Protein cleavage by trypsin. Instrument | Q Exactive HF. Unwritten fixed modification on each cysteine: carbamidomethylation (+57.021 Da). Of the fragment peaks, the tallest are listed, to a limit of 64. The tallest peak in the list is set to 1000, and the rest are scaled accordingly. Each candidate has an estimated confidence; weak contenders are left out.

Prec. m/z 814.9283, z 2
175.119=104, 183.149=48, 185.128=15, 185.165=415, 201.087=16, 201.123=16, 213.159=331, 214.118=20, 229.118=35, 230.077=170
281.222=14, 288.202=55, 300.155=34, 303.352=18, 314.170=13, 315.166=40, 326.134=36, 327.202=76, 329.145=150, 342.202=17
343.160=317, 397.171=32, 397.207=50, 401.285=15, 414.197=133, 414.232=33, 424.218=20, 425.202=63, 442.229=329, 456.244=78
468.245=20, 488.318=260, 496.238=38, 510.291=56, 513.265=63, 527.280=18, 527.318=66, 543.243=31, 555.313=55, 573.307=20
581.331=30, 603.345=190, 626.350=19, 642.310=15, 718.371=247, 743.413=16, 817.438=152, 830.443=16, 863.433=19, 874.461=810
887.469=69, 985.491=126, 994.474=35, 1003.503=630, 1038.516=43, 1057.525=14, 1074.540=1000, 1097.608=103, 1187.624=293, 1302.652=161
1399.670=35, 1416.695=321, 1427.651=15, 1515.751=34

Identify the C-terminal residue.
R, that is, arginine.

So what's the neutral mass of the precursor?
With 1.00728 as the proton mass, (m/z − 1.00728) × 2 = 1627.842 Da.

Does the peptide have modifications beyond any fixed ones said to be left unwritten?
Modifications to report: none.

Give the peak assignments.
1074.540 y10; 874.461 y8; 1003.503 y9; 185.165 a2; 213.159 b2; 442.229 b4; 1416.695 y13; 343.160 internal NDL; 1187.624 y11; 488.318 y4; 718.371 y6; 603.345 y5; 230.077 internal ND; 1302.652 y12; 817.438 y7; 329.145 internal VND; 414.197 internal NDLA; 985.491 y9-H2O; 175.119 y1; 327.202 b3; 527.318 a5; 425.202 b4-NH3; 288.202 y2; 555.313 b5; 229.118 internal DL; 1399.670 y13-NH3; 300.155 internal DLA; 1515.751 y14; 414.232 a4; 424.218 b4-H2O; 214.118 internal VN; 626.350 b6; 201.087 internal AE; 201.123 internal SI; 185.128 internal LA; 401.285 y3; 314.170 internal LAE

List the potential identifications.
IVNDLAEGVDDSILR
Confidence: almost certain, 99%

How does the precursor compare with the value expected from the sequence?
Calculated m/z 814.9281 implies an error of +0.2 ppm.